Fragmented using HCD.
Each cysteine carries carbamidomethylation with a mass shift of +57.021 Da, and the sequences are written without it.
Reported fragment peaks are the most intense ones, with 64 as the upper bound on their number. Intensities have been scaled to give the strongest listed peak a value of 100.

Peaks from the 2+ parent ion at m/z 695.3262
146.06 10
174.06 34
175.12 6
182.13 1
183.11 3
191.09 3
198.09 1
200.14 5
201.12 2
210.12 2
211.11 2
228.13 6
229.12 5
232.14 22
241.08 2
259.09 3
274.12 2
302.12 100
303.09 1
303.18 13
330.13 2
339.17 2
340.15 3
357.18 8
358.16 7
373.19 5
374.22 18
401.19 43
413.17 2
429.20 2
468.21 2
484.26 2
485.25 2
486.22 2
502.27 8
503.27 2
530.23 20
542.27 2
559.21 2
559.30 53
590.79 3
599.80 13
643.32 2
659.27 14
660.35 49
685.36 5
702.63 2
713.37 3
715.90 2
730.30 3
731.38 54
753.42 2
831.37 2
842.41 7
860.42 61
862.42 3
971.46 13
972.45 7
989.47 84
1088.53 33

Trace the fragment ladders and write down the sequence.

The neutral mass of the precursor (m/z 695.3262, 2+) is 1388.638 Da.

y series, read from the C-terminus, starting from water plus a proton (19.018):
y1 175.12: +156.10 = R
y2 232.14: +57.02 = G
y3 303.18: +71.04 = A
y4 374.22: +71.04 = A
y5 502.27: +128.05 = Q
y6 559.30: +57.03 = G
y7 660.35: +101.05 = T
y8 731.38: +71.03 = A
y9 860.42: +129.04 = E
y10 989.47: +129.05 = E
y11 1088.53: +99.06 = V
MH+ - last y ion: 301.12 = possibly D + W (order not shown)

b ladder, read from the N-terminal end, beginning with a proton (1.007):
b1 174.06: +173.05 = M with the terminal +42.01
b2 302.12: +128.06 = Q
b3 401.19: +99.07 = V
b4 530.23: +129.04 = E
b5 659.27: +129.04 = E
b6 730.30: +71.03 = A

Matched to (ac)-MQVEEATGQAAGR, 1388.635 Da calc.

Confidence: 99%
Explained peaks:
  146.06 a1
  174.06 b1
  175.12 y1
  200.14 internal QV-CO
  201.12 internal VE-CO
  211.11 internal VE-H2O
  228.13 internal QV
  229.12 internal VE
  232.14 y2
  241.08 internal EE-H2O
  259.09 internal EE
  274.12 a2
  302.12 b2
  303.18 y3
  330.13 internal EEA
  340.15 internal VEE-H2O
  357.18 internal QVE
  358.16 internal VEE
  373.19 a3
  374.22 y4
  401.19 b3
  429.20 internal VEEA
  486.22 internal QVEE
  502.27 y5
  530.23 b4
  542.27 y6-NH3
  559.30 y6
  599.80 y12-H2O^2+
  643.32 y7-NH3
  659.27 b5
  660.35 y7
  713.37 y8-H2O
  730.30 b6
  731.38 y8
  842.41 y9-H2O
  860.42 y9
  971.46 y10-H2O
  989.47 y10
  1088.53 y11